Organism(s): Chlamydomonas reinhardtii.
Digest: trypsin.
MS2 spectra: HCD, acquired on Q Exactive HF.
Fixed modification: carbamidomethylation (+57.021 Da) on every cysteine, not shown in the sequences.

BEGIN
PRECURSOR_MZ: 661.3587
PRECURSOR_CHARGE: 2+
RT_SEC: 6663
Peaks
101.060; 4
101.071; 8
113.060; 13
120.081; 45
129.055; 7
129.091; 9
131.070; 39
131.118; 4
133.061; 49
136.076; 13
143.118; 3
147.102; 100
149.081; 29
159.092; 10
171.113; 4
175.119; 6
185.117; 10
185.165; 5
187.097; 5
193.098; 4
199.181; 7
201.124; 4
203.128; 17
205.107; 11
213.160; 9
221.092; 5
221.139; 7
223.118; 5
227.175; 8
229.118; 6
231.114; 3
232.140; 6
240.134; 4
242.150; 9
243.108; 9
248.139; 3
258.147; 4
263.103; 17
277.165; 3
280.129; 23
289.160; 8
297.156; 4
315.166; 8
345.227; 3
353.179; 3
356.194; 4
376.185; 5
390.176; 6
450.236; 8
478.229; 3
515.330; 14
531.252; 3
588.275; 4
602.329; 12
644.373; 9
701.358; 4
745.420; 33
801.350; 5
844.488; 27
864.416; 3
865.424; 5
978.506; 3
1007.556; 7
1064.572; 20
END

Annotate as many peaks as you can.
175.12 [y1 +R]; 232.14 [y2 +G]; 345.23 [y3 +L]; 515.33 [y5 +GL]; 644.37 [y6 +E]; 745.42 [y7 +T]; 844.49 [y8 +V]; 1007.56 [y9 +Y]; 1064.57 [y10 +G]; 258.15 [b3 +SGL]; 315.17 [b4 +G]; 478.23 [b5 +Y]; 864.42 [b9]; 240.13 [b3-H2O]; 297.16 [b4-H2O]; 450.24 [a5]; 136.08 [immonium Y]

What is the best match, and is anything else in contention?
SGLGYVTEGLLGR
Conf.: confident

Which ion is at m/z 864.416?
The m/z 864.416 peak is b9, meaning the first 9 residues (SGLGYVTEG), charge 1+.

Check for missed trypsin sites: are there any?
No.

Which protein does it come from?
EF-hand domain-containing protein (CHLRE_16g652400v5, A0A2K3CSY2), residues 1942 to 1954.